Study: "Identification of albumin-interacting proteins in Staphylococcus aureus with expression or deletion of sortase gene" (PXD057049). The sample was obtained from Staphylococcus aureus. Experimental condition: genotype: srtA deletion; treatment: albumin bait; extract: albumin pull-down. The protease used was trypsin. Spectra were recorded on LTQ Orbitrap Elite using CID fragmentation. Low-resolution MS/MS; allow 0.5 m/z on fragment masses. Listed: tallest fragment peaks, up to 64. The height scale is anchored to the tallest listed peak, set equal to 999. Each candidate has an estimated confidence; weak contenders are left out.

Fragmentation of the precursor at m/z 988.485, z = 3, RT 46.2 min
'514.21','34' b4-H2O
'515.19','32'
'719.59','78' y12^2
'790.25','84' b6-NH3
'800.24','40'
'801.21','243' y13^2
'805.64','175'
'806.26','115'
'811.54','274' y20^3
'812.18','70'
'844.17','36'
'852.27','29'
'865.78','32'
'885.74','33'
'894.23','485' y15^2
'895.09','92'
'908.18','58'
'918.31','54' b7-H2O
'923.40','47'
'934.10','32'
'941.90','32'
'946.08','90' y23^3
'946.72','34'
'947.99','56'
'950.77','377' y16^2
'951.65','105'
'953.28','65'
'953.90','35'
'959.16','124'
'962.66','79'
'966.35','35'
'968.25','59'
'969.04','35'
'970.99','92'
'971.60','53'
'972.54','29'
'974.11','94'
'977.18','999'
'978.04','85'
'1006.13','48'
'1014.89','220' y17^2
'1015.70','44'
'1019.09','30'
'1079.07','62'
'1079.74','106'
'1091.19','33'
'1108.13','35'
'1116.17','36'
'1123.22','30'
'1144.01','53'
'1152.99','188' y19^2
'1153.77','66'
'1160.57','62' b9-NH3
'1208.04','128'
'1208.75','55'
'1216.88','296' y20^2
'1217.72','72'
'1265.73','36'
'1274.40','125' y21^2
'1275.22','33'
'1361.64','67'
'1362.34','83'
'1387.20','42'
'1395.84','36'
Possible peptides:
1. QNC[Propionamide]DQFEKLGEYGFQNALIVRYTR 0.40
Precursor neutral mass: 2962.433 Da